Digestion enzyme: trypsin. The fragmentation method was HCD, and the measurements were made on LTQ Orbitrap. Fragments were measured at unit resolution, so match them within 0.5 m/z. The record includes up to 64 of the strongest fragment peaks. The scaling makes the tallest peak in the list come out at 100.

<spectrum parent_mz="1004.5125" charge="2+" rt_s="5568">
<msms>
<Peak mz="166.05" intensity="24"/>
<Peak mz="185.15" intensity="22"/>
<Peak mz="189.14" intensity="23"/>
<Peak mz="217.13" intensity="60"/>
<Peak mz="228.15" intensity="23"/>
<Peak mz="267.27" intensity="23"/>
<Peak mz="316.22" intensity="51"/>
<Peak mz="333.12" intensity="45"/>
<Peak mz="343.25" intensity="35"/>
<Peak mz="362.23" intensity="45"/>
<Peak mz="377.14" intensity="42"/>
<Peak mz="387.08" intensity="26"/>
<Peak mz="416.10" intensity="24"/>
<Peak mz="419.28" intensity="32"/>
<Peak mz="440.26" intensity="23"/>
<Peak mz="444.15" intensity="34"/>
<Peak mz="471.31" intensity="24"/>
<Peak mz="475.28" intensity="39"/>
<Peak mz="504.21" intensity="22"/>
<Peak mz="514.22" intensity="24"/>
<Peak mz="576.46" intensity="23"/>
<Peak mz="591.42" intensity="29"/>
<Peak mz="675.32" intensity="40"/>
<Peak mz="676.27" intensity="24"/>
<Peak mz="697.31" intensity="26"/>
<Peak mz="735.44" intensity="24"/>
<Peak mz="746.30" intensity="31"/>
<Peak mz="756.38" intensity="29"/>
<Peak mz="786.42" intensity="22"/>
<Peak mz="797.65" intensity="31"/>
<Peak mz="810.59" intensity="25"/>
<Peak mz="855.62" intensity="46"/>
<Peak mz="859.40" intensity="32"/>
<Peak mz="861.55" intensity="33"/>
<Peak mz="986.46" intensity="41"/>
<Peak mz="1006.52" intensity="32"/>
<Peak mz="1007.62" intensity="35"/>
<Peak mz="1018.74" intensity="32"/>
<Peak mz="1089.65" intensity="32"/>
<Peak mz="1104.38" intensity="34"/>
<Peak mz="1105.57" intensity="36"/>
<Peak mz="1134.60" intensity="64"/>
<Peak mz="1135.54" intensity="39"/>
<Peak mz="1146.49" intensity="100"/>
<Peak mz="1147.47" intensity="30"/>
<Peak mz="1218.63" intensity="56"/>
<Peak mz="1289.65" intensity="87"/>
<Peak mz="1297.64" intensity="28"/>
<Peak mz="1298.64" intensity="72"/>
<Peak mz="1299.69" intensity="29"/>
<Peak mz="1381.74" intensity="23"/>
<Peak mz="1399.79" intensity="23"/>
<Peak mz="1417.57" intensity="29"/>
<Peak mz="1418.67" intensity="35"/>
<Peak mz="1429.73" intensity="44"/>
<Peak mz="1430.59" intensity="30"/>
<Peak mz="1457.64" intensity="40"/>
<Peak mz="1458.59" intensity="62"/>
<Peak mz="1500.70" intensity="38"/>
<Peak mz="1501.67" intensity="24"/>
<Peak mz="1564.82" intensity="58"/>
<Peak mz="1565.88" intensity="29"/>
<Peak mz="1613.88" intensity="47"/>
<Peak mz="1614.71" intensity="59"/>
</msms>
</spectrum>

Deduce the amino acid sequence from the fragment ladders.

The precursor m/z of 1004.5125 at charge 2+ translates to a neutral mass of 2007.010 Da.

y ladder (C-terminus first), start = water + proton (19.018):
y1 166.05: +147.03 = F
y2 267.27: +101.22 = T
y 1018.74: +751.47 = a stretch of undetermined residues
y 1089.65: +70.91 = A
y 1218.63: +128.98 = E
y 1289.65: +71.02 = A
y 1417.57: +127.92 = K/Q
y 1564.82: +147.25 = F
The gap from the last y ion to the whole peptide (MH+) is 443.20, which corresponds to a stretch of undetermined residues

The b-ion series, read from the N-terminus, with a start of 1.007 (one proton):
b2 217.13: +216.12 = tentatively D + T, or E + S, order unknown
b3 316.22: +99.09 = V
b4 444.15: +127.93 = K/Q
b5 591.42: +147.27 = F
b 1146.49: +555.07 = a stretch of undetermined residues
b 1429.73: +283.24 = tentatively P + W, order unknown
b 1500.70: +70.97 = A
b 1613.88: +113.18 = L/I
Subtracting water and the last b ion from MH+: 376.13 = a stretch of undetermined residues

Across the two ladders, b 1146.49 to the complement of y 1018.74: 156.20 = R
Across the two ladders, b 1613.88 to the complement of y 267.27: 127.88 = K/Q

The steps fix {216.12}V(K/Q)F(K/Q)AEAR{283.24}AL(K/Q)TF, where a mass stands for residues that they leave open. Read L as L or I.

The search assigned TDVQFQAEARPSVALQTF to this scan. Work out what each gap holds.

The gap of 216.12 is TD, calculated 216.075.
The gap of 283.24 is PSV, calculated 283.153.
Calculated mass 2007.006 Da; observed 2007.010 Da.

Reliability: secure
Interpreted peaks: y1 = 166.05; y2 = 267.27; y9 = 1018.74; y10 = 1089.65; y11 = 1218.63; y12 = 1289.65; y13 = 1417.57; y14 = 1564.82; b2 = 217.13; b3 = 316.22; b4 = 444.15; b5 = 591.42; b10 = 1146.49; b13 = 1429.73; b14 = 1500.70; b15 = 1613.88; y13-H2O = 1399.79; a2 = 189.14; a4 = 416.10; b10 13C = 1147.47; b13 13C = 1430.59; b14 13C = 1501.67; y14 13C = 1565.88; b15 13C = 1614.71